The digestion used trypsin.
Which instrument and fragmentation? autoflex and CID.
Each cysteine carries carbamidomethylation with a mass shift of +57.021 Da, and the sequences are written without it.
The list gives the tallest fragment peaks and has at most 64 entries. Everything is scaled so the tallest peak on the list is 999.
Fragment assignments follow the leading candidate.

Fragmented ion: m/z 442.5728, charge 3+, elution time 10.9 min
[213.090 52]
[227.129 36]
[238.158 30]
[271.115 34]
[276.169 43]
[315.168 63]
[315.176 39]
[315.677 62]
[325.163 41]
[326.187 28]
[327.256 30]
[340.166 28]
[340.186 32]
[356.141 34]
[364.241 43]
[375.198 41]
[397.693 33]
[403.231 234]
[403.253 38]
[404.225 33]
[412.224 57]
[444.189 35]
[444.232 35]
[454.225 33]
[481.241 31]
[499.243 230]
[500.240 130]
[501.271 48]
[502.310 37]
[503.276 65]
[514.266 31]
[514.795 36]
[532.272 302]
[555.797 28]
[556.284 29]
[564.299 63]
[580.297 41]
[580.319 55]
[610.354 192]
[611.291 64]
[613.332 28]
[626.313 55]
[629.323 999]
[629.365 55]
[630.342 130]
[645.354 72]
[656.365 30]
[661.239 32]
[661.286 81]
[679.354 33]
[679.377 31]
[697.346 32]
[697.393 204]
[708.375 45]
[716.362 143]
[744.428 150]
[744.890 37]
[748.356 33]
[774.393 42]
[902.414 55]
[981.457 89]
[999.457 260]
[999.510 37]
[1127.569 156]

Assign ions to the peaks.
403.231 -> y3+ +EVR, 532.272 -> y4+ +E, 629.323 -> y5+ +P, 315.168 -> y5++, 716.362 -> y6+ +S, 902.414 -> y8+ +DA, 999.457 -> y9+ +P, 500.240 -> y9++, 1127.569 -> y10+ +K, 564.299 -> y10++, 610.354 -> b6+, 697.393 -> b7+ +S, 514.266 -> y4-H2O+, 981.457 -> y9-H2O+, 679.377 -> b7-H2O+, 340.186 -> b7-H2O++

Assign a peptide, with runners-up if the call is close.
- VVKPDASPEEVR (0.99)

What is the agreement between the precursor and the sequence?
Against the calculated m/z of 442.5735, the error is -1.6 ppm.

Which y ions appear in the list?
y3, y4, y5, y6, y8, y9 and y10.

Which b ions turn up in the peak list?
b6 and b7.